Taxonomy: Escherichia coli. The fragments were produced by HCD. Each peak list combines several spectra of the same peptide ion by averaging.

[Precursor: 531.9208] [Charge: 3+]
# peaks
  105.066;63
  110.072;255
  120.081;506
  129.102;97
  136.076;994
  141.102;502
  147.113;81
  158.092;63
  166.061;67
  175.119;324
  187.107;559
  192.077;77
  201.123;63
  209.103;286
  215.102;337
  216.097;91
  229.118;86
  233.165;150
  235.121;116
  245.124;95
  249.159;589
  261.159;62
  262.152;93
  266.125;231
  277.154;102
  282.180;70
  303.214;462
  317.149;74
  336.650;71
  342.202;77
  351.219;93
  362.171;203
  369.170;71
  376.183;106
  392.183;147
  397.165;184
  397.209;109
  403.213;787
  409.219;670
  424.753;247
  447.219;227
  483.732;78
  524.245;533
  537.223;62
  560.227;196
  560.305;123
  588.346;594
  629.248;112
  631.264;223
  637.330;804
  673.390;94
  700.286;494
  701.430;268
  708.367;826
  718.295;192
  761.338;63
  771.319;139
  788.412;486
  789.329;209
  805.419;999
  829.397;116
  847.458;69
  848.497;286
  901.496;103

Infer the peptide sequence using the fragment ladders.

The precursor appears at m/z 531.9208 with charge 3+; its neutral mass is 1592.741 Da.

Stepping through the y ions from the C-terminus, beginning from water plus a proton (19.018):
y1 175.119: +156.101 = R
y2 262.152: +87.033 = S
y3 409.219: +147.067 = F
y4 524.245: +115.026 = D
y5 637.330: +113.085 = L/I
y6 708.367: +71.037 = A
y7 805.419: +97.052 = P
From the end of the y ladder to the whole peptide (MH+): 788.33 = residues left unassigned

Reading the b ions from the N-terminus, with a proton (1.007) as the start:
b2 209.103: +208.096 = a gap that could be A + H
b3 266.125: +57.022 = G
b4 397.165: +131.040 = M
b5 560.227: +163.062 = Y
b6 631.264: +71.037 = A
b7 718.295: +87.031 = S
b8 789.329: +71.034 = A

From these steps alone: {208.096}GMYASAPALDFSR. Leu and Ile weigh the same, so both are written L.

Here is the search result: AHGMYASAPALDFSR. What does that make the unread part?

AH accounts for the 208.096 gap (calc. 208.096).
Its calculated mass is 1592.741 Da, and the precursor gives 1592.741.

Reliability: 99%
Marked peaks: 175.119: y1+, 262.152: y2+, 409.219: y3+, 524.245: y4+, 637.330: y5+, 708.367: y6+, 805.419: y7+, 403.213: y7++, 209.103: b2+, 266.125: b3+, 397.165: b4+, 560.227: b5+, 631.264: b6+, 718.295: b7+, 789.329: b8+, 158.092: y1-NH3+, 245.124: y2-NH3+, 700.286: b7-H2O+, 771.319: b8-H2O+, 369.170: a4+, 761.338: a8+, 201.123: int(LD-CO), 229.118: int(LD), 282.180: int(PAL), 376.183: int(LDF), 397.209: int(PALD), 447.219: int(ALDF), 110.072: H immonium, 120.081: F immonium, 136.076: Y immonium